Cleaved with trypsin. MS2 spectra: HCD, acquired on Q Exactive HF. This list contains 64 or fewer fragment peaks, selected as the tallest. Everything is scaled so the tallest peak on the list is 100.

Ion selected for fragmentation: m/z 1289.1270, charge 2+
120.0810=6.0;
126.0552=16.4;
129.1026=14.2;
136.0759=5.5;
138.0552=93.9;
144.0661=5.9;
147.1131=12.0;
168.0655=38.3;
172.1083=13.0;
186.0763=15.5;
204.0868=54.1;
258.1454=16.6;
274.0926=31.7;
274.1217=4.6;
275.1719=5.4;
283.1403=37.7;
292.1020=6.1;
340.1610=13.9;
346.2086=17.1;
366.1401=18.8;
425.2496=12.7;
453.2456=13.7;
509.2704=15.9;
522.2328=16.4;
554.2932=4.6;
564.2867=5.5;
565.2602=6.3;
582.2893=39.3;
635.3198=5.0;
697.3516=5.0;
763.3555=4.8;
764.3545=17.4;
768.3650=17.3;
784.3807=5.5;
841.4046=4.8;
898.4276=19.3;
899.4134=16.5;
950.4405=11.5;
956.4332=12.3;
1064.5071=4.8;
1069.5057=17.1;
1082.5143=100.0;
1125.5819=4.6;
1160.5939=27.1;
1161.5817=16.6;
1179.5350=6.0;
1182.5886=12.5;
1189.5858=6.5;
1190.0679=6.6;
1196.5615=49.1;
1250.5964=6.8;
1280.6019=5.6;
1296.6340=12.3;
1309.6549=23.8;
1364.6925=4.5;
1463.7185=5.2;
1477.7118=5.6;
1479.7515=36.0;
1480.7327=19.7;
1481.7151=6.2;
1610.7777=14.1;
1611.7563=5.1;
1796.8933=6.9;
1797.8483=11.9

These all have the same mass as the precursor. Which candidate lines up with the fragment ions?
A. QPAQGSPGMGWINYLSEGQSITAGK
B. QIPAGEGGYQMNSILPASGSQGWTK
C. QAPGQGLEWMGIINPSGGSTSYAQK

C
Looking at matched b and y ions, we get 2 for A, 1 for B and 15 for C.

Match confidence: 0.99
Identified fragments: [(147.1131, "y1"), (275.1719, "y2"), (346.2086, "y3"), (509.2704, "y4"), (697.3516, "y6"), (784.3807, "y7"), (841.4046, "y8"), (898.4276, "y9"), (1082.5143, "y11"), (1196.5615, "y12"), (1309.6549, "y13"), (1479.7515, "y15"), (1610.7777, "y16"), (1796.8933, "y17"), (1189.5858, "y23++"), (129.1026, "y1-H2O"), (258.1454, "y2-NH3"), (1064.5071, "y11-H2O"), (1179.5350, "y12-NH3"), (522.2328, "b6-NH3"), (635.3198, "b7-NH3"), (764.3545, "b8-NH3"), (950.4405, "b9-NH3"), (1250.5964, "b12-H2O"), (1364.6925, "b13-NH3"), (1477.7118, "b14-H2O"), (172.1083, "a2"), (1280.6019, "precursor-NH3++"), (283.1403, "int(PGQ)"), (340.1610, "int(PGQG)"), (453.2456, "int(PGQGL)"), (582.2893, "int(PGQGLE)"), (136.0759, "Imm-Y")]